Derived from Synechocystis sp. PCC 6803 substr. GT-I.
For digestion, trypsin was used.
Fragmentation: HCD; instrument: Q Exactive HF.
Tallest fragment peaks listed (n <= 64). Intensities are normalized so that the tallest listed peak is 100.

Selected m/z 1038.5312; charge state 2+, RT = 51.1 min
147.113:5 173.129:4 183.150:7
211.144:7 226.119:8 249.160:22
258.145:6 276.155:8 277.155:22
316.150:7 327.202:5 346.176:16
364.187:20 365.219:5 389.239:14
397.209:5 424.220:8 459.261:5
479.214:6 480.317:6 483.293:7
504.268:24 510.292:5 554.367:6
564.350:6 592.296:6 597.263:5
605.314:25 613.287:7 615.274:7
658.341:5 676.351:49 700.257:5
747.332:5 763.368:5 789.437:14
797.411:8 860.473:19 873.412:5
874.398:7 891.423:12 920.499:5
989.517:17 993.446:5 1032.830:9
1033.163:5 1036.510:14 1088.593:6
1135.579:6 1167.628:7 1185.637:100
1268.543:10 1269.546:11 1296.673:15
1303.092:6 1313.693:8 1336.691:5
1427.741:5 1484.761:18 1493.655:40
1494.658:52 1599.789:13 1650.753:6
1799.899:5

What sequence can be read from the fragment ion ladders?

The precursor, m/z 1038.5312 with charge state 2+, has neutral mass 2075.048 Da.

The y-ion series, read from the C-terminus, with a start of 19.018 (water plus a proton):
y1 147.113: +128.095 = K
y2 276.155: +129.042 = E
y3 389.239: +113.084 = L/I
y4 504.268: +115.029 = maybe D
y5 605.314: +101.046 = T
y6 676.351: +71.037 = A
y7 789.437: +113.086 = L/I
y8 860.473: +71.036 = A
y9 989.517: +129.044 = E
y10 1088.593: +99.076 = V
y11 1185.637: +97.044 = P
y12 1313.693: +128.056 = Q
y13 1427.741: +114.048 = N
y14 1484.761: +57.020 = G
y15 1599.789: +115.028 = D
y17 1799.899: +200.110 = perhaps L/I + S, or T + V (order unknown)
Between the last y ion and the whole peptide (MH+): 276.16 = perhaps L/I + Y (order unknown)

The b series is read from the N-terminus and starts from a proton (1.007):
b2 277.155: +276.148 = perhaps L/I + Y (order unknown)
b3 364.187: +87.032 = S
b5 592.296: +228.109 = perhaps D + L/I, or E + V, or M + P (order unknown)
b7 763.368: +171.072 = perhaps G + N (order unknown)
b8 891.423: +128.055 = Q

The complement of y 1599.789 lies 113.09 from b 364.187: L/I

From these steps alone: <276.148>SLDGNQPVEALAT<115.029>LEK. Leu and Ile weigh the same, so both are written L.

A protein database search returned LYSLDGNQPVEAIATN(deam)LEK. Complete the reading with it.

LY accounts for the 276.148 gap (calc. 276.147).
N(deam) accounts for the 115.029 gap (calc. 115.027).
The whole peptide comes to 2075.042 Da, against 2075.048 measured.

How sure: confident
Peak annotations:
y1: 147.113
internal-QP: 226.119
a2: 249.160
y2-H2O: 258.145
y2: 276.155
b2: 277.155
internal-SLD: 316.150
b3-H2O: 346.176
b3: 364.187
y3: 389.239
internal-PVEA: 397.209
b4-H2O: 459.261
internal-YSLD: 479.214
y4: 504.268
internal-PVEAI: 510.292
b5: 592.296
y5: 605.314
y6-H2O: 658.341
y6: 676.351
b7: 763.368
y7: 789.437
y8: 860.473
b8-H2O: 873.412
b8-NH3: 874.398
b8: 891.423
y9: 989.517
y10: 1088.593
y11-H2O: 1167.628
y11: 1185.637
y12-NH3: 1296.673
y12: 1313.693
y13: 1427.741
y14: 1484.761
y15: 1599.789
y17: 1799.899